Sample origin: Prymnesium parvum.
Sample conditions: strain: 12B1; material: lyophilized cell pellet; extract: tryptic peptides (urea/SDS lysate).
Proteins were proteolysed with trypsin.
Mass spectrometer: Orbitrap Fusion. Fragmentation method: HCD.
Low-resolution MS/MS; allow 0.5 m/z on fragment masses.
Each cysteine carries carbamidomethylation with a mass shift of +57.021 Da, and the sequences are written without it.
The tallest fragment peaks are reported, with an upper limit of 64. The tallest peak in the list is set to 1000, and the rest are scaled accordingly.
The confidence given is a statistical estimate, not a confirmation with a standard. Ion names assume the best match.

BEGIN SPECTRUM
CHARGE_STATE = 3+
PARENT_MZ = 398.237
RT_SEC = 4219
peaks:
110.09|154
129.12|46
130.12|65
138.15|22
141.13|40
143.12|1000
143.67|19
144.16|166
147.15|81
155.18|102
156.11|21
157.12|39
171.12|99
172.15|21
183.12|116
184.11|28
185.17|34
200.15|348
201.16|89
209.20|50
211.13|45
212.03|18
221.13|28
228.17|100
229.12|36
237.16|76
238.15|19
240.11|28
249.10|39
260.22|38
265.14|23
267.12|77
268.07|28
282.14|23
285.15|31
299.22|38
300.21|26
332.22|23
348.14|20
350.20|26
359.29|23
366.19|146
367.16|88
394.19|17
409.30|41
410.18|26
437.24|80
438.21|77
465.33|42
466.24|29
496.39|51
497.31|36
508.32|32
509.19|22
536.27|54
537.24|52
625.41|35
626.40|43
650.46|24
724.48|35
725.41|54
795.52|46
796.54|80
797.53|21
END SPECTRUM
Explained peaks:
- y1, 147.15
- y2, 260.22
- y3, 359.29
- y4, 496.39
- y5, 625.41
- y6, 724.48
- y7, 795.52
- b2, 171.12
- b3, 285.15
- a2, 143.12
- imm. H, 110.09
Likeliest peptide: GINLAVEHVLK
P(correct): 0.99
Mods: none
Share of listed intensity explained: 36%
Backbone bonds with an ion: 9 of 10
Organism: Prymnesium parvum
Precursor neutral mass: 1191.689 Da
Order not fixed by the main ion series: G1-I2